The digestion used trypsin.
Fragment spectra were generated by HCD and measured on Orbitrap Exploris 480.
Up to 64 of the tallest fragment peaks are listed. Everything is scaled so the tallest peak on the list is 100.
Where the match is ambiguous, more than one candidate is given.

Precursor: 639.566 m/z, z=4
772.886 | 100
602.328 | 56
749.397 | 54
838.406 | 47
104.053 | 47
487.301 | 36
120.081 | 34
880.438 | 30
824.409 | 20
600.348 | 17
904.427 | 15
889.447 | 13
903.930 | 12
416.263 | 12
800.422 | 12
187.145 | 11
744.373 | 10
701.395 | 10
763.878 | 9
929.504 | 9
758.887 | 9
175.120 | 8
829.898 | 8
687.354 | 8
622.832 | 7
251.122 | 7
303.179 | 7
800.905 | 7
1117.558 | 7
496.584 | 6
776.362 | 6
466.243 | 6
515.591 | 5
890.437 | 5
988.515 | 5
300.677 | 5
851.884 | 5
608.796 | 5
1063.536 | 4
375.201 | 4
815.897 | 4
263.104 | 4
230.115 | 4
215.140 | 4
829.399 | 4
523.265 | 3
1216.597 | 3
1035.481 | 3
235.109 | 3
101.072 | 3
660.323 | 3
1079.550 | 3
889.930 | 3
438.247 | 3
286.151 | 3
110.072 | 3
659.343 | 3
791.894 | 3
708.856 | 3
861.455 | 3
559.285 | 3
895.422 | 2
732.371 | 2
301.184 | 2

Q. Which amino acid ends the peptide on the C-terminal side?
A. R = arginine.

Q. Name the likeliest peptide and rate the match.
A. GATVHGHSLRLDENGMMFDALQR
Assignment confidence: 0.99

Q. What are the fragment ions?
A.
mz,ion
175.120,y1
303.179,y2
416.263,y3
487.301,y4
602.328,y5
749.397,y6
375.201,y6++
880.438,y7
230.115,b3
466.243,b5
523.265,b6
660.323,b7
622.832,b12++
687.354,b13++
744.373,b14++
496.584,b14+++
772.886,b15++
515.591,b15+++
838.406,b16++
903.930,b17++
286.151,y2-NH3
732.371,y6-NH3
763.878,b15-H2O++
829.399,b16-H2O++
829.898,b16-NH3++
101.072,a2
438.247,a5
235.109,int. FD-CO
263.104,int. FD
104.053,M immonium
110.072,H immonium
120.081,F immonium
904.427,b17++ 13C
Probable co-eluting peptide: FVREDELVEVTPQSIR (3+, m/z 639.68): y5 600.348, y6 701.395, b6 776.362, b7 889.447, y8 929.504, b8 988.515, b9 1117.558